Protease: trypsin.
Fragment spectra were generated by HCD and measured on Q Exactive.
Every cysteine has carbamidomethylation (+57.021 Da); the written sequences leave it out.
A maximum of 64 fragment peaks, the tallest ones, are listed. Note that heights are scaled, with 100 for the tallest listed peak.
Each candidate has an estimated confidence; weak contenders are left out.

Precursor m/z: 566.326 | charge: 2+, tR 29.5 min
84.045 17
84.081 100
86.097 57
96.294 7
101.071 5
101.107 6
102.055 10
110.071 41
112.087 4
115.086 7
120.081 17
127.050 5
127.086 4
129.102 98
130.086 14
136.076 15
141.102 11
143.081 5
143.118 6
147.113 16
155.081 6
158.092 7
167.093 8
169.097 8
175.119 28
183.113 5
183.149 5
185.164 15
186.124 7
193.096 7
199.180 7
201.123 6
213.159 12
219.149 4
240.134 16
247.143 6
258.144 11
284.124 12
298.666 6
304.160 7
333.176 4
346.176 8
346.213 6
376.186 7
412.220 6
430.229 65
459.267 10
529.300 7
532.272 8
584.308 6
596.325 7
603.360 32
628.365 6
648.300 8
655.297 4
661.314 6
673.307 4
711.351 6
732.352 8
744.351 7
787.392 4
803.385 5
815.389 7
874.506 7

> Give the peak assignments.
  147.113 y1 +K
  333.176 y3 +GE
  430.229 y4 +P
  529.300 y5 +V
  628.365 y6 +V
  874.506 y8 +FV
  258.144 b2 +KE
  129.102 y1-H2O
  130.086 y1-NH3
  412.220 y4-H2O
  240.134 b2-H2O
  101.107 a1
  284.124 int PGE
  346.213 int FVV
  376.186 int EFV
  84.045 imm E-H2O
  84.081 imm K-NH3
  102.055 imm E
  120.081 imm F

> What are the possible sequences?
KEFVVVPGEK 0.99

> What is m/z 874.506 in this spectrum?
Ion: y8. m/z: 874.506. Corresponds to the last 8 residues (FVVVPGEK), charge 1+.

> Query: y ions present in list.
y1, y3, y4, y5, y6 and y8.

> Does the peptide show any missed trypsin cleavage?
1 altogether: after K1.